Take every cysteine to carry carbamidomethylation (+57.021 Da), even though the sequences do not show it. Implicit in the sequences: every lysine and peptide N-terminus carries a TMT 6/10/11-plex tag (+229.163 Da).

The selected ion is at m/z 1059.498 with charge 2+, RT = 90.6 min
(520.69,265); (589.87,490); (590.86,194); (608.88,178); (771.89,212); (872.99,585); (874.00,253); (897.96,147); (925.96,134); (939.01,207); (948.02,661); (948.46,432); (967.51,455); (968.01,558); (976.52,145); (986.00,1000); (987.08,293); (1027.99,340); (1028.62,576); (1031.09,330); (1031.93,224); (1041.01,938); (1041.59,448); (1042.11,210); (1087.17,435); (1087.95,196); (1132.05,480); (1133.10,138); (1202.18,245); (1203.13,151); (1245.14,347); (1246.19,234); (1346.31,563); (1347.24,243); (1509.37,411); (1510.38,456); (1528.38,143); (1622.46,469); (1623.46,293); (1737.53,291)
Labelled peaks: y6 (608.88), y7 (771.89), y10 (1031.09), y11 (1132.05), y12 (1245.14), y14 (1528.38), b4 (589.87), b6 (872.99), b8 (1087.17), b9 (1202.18), b11 (1346.31), b12 (1509.37), b13 (1622.46), b14 (1737.53), y9-H2O (897.96), b4+i (590.86), b6+i (874.00), y10+i (1031.93), y11+i (1133.10), b9+i (1203.13), y12+i (1246.19), b11+i (1347.24), b13+i (1623.46)
Proposed peptides:
1. STGDPWLTDGSYLDGTGF | very strong, 99%
PTMs: only the fixed ones
Formula: C92[13C]4H137N20[15N]O33
Calculated mass: 2116.9792 Da
Explained intensity: 49%
Backbone bonds with an ion: 9 of 17
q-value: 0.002
From protein: Laminin subunit alpha-5 (LAMA5, O15230)
Species: Homo sapiens
Precursor neutral mass: 2116.981 Da
Peptide ends: one end was not made by the enzyme

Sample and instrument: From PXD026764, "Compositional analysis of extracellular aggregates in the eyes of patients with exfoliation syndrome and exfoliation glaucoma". The sample analysed here came from Homo sapiens. Experimental condition: material: lens capsule; fraction: 17% acetonitrile elution step. Proteolysis: trypsin. Peptides were fragmented with CID and the spectra were recorded on Orbitrap Fusion. Expect fragment mass errors of up to 0.5 m/z.